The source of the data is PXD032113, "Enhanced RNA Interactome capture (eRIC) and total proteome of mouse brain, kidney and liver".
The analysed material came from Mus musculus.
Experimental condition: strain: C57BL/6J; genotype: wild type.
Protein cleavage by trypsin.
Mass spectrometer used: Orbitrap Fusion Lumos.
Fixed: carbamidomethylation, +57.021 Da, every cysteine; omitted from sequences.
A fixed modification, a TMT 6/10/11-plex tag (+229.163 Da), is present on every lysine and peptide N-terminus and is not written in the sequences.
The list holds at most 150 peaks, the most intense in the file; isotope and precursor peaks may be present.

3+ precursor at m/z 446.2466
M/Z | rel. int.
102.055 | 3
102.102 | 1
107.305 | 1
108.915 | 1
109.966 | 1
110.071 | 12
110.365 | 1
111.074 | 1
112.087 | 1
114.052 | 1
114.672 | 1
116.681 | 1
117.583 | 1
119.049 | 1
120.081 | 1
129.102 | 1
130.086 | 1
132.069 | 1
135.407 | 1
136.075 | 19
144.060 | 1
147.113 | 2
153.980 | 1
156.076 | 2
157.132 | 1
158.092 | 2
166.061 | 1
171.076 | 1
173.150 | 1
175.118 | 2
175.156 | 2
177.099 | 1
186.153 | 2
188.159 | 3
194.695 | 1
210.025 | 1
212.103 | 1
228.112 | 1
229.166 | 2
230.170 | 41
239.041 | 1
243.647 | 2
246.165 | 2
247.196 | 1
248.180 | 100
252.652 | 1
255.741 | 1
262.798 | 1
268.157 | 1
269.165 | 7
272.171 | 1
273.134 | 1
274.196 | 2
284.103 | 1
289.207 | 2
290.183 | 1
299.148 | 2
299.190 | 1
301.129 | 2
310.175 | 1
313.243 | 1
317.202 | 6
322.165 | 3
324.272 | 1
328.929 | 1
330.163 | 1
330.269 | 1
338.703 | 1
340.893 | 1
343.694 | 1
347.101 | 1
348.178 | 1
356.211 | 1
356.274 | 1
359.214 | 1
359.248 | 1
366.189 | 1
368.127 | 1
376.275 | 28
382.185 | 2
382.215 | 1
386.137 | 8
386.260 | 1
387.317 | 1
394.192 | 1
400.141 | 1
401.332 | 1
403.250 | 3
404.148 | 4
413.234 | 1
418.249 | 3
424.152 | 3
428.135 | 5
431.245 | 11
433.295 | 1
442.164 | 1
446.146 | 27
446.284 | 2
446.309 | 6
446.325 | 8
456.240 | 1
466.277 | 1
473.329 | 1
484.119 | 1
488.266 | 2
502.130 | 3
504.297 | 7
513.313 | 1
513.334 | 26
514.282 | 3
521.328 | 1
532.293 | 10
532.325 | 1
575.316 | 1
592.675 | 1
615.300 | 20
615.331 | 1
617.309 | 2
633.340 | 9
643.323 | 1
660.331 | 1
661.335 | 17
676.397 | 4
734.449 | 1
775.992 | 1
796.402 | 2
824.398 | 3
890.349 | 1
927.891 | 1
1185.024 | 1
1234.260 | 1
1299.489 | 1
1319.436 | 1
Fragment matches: 376.275 [y1 +K], 513.334 [y2 +H], 676.397 [y3 +Y], 338.703 [y3^2+], 317.202 [b1 +S], 431.245 [b2 +N], 532.293 [b3 +T], 661.335 [b4 +E], 824.398 [b5 +Y], 359.248 [y1-17], 413.234 [b2-18], 514.282 [b3-18], 643.323 [b4-18], 289.207 [a1], 403.250 [a2], 504.297 [a3], 633.340 [a4], 796.402 [a5], 102.055 [imm E], 110.071 [imm H], 136.075 [imm Y], 230.170 [intact tag], 111.074 [imm H isotope]
Match: SNTEYHK
ID confidence: 99%
Formula: C53[13C]8H95N13[15N]2O18 | Monoisotopic mass: 1335.7189 Da | Mass error: -0.7 ppm | Intensity explained: 42% | Cleavages seen: 6 of 6 | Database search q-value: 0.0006 | Source protein: E3 ubiquitin-protein ligase HUWE1 (Huwe1, Q7TMY8) | Species: Mus musculus | Stretches of unproven order: none